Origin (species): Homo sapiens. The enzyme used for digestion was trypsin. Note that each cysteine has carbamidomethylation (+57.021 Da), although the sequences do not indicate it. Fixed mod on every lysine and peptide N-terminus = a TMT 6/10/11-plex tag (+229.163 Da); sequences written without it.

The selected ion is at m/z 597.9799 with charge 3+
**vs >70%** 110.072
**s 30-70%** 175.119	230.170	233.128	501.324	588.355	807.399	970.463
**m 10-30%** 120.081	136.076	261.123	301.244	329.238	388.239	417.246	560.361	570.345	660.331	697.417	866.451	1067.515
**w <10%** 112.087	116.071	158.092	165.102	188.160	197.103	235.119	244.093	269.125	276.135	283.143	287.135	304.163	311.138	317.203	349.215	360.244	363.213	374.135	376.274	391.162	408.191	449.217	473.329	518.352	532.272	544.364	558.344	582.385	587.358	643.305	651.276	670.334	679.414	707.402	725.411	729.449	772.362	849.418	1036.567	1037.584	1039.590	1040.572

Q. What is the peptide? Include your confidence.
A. SALSHPYFQDLER
Confidence in the match: very high, 99%

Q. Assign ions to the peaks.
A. 110.072 is H immonium; 112.087 is R-NH3 immonium; 120.081 is F immonium; 136.076 is Y immonium; 158.092 is y1-NH3; 175.119 is y1; 230.170 is cleaved tag; 233.128 is internal-PY-CO; 235.119 is internal-HP; 244.093 is internal-QD; 261.123 is internal-PY; 276.135 is internal-FQ; 283.143 is internal-YF-CO; 287.135 is y2-NH3; 304.163 is y2; 311.138 is internal-YF; 317.203 is b1; 360.244 is a2; 363.213 is b5 2+; 388.239 is b2; 391.162 is internal-FQD; 408.191 is internal-PYF; 417.246 is y3; 473.329 is a3; 501.324 is b3; 532.272 is y4; 560.361 is a4; 570.345 is b4-H2O; 588.355 is b4; 643.305 is y5-NH3; 651.276 is internal-PYFQD; 660.331 is y5; 697.417 is a5; 707.402 is b5-H2O; 725.411 is b5; 807.399 is y6; 970.463 is y7; 1067.515 is y8

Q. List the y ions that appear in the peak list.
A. y1, y2, y3, y4, y5, y6, y7 and y8.

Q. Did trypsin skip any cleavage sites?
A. It has none.

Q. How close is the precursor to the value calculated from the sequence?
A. Calculated m/z: 597.9791; error: +1.4 ppm.